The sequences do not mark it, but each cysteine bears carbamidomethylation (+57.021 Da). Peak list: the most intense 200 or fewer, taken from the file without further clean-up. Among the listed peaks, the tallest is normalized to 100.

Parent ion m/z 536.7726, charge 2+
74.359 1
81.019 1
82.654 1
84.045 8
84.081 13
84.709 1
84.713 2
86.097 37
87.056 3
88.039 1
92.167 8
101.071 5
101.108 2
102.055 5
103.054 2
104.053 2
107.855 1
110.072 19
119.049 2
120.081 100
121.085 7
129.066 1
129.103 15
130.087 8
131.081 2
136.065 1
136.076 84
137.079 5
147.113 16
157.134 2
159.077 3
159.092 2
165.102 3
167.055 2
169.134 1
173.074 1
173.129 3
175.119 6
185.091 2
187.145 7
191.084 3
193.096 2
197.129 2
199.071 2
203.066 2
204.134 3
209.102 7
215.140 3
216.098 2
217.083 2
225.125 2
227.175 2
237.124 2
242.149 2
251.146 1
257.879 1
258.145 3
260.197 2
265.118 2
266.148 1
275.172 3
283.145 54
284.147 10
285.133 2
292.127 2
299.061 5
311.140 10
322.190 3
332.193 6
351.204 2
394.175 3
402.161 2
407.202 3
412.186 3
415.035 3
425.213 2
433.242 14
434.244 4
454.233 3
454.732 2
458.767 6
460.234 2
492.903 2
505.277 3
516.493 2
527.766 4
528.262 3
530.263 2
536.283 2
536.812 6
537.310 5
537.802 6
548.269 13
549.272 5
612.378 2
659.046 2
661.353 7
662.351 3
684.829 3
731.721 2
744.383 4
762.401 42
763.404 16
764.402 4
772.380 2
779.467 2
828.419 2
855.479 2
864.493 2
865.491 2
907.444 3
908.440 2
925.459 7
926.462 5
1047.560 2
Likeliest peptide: FYTIDTGQK
Confidence: 0.99
Modifications: none; Calculated mass: 1071.5237 Da; Precursor error: +6.5 ppm; Explained intensity: 75%; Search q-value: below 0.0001; Measured neutral mass: 1071.531 Da
Ion assignments:
- imm Q-NH3, 84.045
- imm K-NH3, 84.081
- imm L/I, 86.097
- imm D, 88.039
- imm Q, 101.071
- imm K, 101.108
- imm F, 120.081
- imm F iso1, 121.085
- y1-H2O, 129.103
- y1-NH3, 130.087
- TG-CO internal, 131.081
- imm Y, 136.076
- imm Y iso1, 137.079
- y1, 147.113
- TG internal, 159.077
- TI-CO internal, 187.145
- TI-H2O internal, 197.129
- DT-H2O internal, 199.071
- TI internal, 215.140
- DT internal, 217.083
- YT-CO internal, 237.124
- y2-NH3, 258.145
- YT internal, 265.118
- y2, 275.172
- a2, 283.145
- a2 iso1, 284.147
- b2, 311.140
- y3, 332.193
- b3-H2O, 394.175
- DTGQ internal, 402.161
- b3, 412.186
- y4, 433.242
- y4 iso1, 434.244
- y8-H2O^2, 454.233
- y8-H2O^2 iso1, 454.732
- precursor-H2O^2, 527.766
- precursor-H2O^2 iso1, 528.262
- y5-H2O, 530.263
- y5, 548.269
- y5 iso1, 549.272
- y6, 661.353
- y6 iso1, 662.351
- y7, 762.401
- y7 iso1, 763.404
- y7 iso2, 764.402
- y8, 925.459
- y8 iso1, 926.462

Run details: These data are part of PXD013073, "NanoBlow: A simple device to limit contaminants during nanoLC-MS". The sample analysed here came from Mus musculus. The sample: material: brain tryptic digest; dose: 100 ng peptide injected. The peptides come from proteins digested with trypsin. Instrument: Q Exactive (fragmentation by HCD).